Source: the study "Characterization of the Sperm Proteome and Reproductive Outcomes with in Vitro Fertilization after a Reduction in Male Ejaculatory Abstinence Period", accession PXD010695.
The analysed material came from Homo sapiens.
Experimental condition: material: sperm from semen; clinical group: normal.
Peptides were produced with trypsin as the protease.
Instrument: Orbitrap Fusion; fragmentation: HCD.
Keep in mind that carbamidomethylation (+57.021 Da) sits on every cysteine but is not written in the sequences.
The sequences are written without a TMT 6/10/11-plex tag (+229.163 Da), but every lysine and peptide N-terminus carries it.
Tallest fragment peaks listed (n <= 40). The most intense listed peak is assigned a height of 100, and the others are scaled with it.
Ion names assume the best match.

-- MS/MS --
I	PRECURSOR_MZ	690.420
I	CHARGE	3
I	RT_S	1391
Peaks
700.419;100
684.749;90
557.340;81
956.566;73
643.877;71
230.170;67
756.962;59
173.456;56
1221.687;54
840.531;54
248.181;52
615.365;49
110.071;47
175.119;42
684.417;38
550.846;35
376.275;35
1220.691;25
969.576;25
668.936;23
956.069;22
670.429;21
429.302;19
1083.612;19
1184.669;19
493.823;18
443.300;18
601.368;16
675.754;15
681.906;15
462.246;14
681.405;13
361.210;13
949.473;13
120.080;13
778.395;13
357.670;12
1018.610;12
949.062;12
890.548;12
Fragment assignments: 175.119: y1, 230.170: cleaved tag, 443.300: b4 2+, 493.823: b5 2+, 550.846: b6 2+, 557.340: y5, 615.365: b7 2+, 643.877: b8 2+, 670.429: y6, 684.417: prec-H2O 3+, 684.749: prec-NH3 3+, 700.419: b9 2+, 756.962: b10 2+, 840.531: y8, 969.576: y9, 1083.612: y10, 1184.669: y11
Ranking:
1. KLGQTNEGLIPVSVR - confident
Monoisotopic mass: 2068.2410 Da; Share of listed intensity explained: 58%; Cleavages seen: 8 of 14; Observed mass: 2068.238 Da